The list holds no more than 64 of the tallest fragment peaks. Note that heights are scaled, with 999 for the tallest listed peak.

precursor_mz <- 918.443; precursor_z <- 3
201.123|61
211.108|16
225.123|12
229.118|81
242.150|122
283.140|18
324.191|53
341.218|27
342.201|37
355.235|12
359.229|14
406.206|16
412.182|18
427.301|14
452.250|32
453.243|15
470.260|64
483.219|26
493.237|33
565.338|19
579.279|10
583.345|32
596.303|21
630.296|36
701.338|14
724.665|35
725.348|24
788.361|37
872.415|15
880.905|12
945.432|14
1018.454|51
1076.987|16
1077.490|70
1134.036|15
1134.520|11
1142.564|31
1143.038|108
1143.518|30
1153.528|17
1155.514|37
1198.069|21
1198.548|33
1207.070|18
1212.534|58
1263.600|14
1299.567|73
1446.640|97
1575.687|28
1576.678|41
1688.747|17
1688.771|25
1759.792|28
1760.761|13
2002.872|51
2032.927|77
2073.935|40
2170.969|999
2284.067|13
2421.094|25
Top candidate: EVLQLPANEALEFSGHTESAHSGSSR [99%]
Mods: none
Molecular formula: C116H181N35O43
Calculated mass: 2752.3052 Da
Backbone bonds with an ion: 19 of 25
Precursor neutral mass: 2752.307 Da
Order taken from the database: E1-V2, N8-E9, T17-E18, G23-R26
Explained peaks:
* 201.123 = a(2)
* 211.108 = b(2)-H2O
* 229.118 = b(2)
* 242.150 = internal LQ
* 283.140 = internal PAN
* 324.191 = b(3)-H2O
* 341.218 = internal VLQ
* 342.201 = b(3)
* 355.235 = internal LQL
* 406.206 = y(4)
* 412.182 = internal PANE
* 452.250 = b(4)-H2O
* 453.243 = b(4)-NH3
* 470.260 = b(4)
* 483.219 = internal PANEA
* 493.237 = y(5)
* 565.338 = b(5)-H2O
* 583.345 = b(5)
* 596.303 = internal PANEAL
* 630.296 = y(6)
* 701.338 = y(7)
* 788.361 = y(8)
* 1018.454 = y(10)
* 1076.987 = y(21)-H2O^2
* 1077.490 = y(21)-NH3^2
* 1134.036 = y(22)-NH3^2
* 1155.514 = y(11)
* 1198.069 = y(23)-NH3^2
* 1212.534 = y(12)
* 1299.567 = y(13)
* 1446.640 = y(14)
* 1575.687 = y(15)
* 1576.678 = y(15) iso1
* 1688.771 = y(16)
* 1759.792 = y(17)
* 2002.872 = y(19)
* 2073.935 = y(20)
* 2170.969 = y(21)
* 2284.067 = y(22)

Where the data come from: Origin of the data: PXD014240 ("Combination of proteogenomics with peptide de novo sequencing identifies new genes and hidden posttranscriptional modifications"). This one is from Sordaria macrospora. Conditions of this sample: strain: R19027 (wild type); genotype: wild type; genome: PRJNA391581; material: mycelium; time: 7 days; medium: BMM liquid medium; method: trypsin digestion, pH 8. Cleaved with trypsin.